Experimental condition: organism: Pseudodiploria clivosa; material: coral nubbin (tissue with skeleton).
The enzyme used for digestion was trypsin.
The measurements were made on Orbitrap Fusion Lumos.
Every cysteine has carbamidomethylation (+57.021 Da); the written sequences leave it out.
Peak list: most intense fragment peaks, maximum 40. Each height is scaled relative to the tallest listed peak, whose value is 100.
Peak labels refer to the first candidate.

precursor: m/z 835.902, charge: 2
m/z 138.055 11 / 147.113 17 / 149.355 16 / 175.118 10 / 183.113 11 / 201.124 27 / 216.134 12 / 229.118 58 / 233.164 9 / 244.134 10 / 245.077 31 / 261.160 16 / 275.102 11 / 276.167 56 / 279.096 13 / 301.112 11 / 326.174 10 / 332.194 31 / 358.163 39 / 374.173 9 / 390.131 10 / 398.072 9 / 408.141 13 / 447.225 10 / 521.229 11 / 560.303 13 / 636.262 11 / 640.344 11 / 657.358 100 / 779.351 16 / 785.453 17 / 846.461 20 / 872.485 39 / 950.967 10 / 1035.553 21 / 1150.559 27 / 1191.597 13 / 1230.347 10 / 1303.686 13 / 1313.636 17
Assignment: none found
Measured neutral mass: 1669.789 Da